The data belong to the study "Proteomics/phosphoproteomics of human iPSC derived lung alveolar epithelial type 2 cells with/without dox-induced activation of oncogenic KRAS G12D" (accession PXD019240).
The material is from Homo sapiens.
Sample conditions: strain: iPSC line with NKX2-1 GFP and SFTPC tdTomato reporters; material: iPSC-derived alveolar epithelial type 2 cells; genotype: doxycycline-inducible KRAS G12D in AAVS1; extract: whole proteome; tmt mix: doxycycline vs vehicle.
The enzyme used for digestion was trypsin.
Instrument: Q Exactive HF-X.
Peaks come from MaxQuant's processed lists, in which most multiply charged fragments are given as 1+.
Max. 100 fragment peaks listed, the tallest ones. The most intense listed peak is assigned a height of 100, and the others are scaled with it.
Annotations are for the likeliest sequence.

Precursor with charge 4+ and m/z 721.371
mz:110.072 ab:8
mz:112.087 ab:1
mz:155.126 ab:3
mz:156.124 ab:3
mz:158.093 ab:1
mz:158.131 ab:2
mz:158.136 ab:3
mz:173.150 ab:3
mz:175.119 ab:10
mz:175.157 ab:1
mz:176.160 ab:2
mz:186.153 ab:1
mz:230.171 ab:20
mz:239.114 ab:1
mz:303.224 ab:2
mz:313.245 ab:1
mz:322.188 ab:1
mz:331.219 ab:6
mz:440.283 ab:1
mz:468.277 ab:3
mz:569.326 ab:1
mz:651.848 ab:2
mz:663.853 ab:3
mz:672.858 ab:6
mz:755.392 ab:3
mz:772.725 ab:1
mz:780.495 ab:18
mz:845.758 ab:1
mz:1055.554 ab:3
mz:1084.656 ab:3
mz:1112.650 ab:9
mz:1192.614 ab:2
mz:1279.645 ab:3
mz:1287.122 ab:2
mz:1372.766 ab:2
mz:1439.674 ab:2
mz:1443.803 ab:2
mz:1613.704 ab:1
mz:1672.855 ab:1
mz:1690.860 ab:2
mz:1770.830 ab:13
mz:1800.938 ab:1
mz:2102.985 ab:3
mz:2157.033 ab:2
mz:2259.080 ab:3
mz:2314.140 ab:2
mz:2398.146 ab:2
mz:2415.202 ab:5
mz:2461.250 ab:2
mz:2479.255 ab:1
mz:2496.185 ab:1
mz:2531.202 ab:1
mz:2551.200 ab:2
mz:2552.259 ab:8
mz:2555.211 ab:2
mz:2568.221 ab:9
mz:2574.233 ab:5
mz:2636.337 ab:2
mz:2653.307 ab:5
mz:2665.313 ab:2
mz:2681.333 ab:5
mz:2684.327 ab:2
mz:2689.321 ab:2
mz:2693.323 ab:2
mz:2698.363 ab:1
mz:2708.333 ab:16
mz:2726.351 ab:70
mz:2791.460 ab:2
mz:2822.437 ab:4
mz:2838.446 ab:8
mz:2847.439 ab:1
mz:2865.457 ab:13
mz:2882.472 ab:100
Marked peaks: y1 = 175.119 | y2 = 322.188 | y4 = 780.495 | y6 = 1055.554 | y7 = 1192.614 | y8 = 1279.645 | y9 = 1439.674 | y12 = 1770.830 | y15 = 2314.140 | y16 = 2415.202 | y17 = 2552.259 | b1 = 331.219 | b2 = 468.277 | b3 = 569.326 | b5 = 755.392 | b6 = 1112.650 | b8 = 1372.766 | b9 = 1443.803 | b11 = 1690.860 | b14 = 2102.985 | y1-NH3 = 158.093 | b11-H2O = 1672.855 | a1 = 303.224 | a2 = 440.283 | a6 = 1084.656 | precursor = 2882.472 | immonium H = 110.072 | immonium R-NH3 = 112.087 | whole tag = 230.171
Likeliest peptide: [TMT6plex]-THTGEK[TMT6plex]PYAC[Carbamidomethyl]SHC[Carbamidomethyl]DK[TMT6plex]TFR [near certain, 99%]
Modified residues: a TMT 6/10/11-plex tag on the N-terminus, a TMT 6/10/11-plex tag on K6, carbamidomethylation on C10, carbamidomethylation on C13 and a TMT 6/10/11-plex tag on K15
Calculated monoisotopic mass: 2881.4572 Da
Matched intensity: 54%
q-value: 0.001
Protein's organism: Homo sapiens
Observed mass: 2881.455 Da
Order taken from the database: G4-E5, P7-Y8, C13-D14, K15-T16